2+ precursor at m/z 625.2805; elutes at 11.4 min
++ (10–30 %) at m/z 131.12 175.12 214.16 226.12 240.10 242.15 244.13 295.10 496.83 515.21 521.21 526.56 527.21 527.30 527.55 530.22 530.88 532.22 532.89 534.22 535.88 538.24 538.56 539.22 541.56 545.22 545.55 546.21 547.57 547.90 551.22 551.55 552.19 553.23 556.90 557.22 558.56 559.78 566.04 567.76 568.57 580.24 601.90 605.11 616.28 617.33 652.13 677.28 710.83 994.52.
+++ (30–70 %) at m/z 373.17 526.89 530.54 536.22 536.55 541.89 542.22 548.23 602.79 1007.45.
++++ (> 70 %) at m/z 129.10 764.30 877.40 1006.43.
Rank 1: DKEISEDEER
Estimated probability: 0.99
Also possible: n/a
Elemental formula: C49H80N14O24
Backbone bonds with an ion: 7 of 9
Fragment annotation:
| m/z | ion |
|---|---|
| 175.12 | y1 |
| 226.12 | b2-H2O |
| 244.13 | b2 |
| 373.17 | b3 |
| 530.22 | y4-H2O |
| 548.23 | y4 |
| 567.76 | y9^2 |
| 616.28 | prec-H2O^2 |
| 677.28 | y5 |
| 764.30 | y6 |
| 877.40 | y7 |
| 1006.43 | y8 |

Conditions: The enzyme used for digestion was trypsin. Recorded with HCD fragmentation (instrument: LTQ Orbitrap Elite).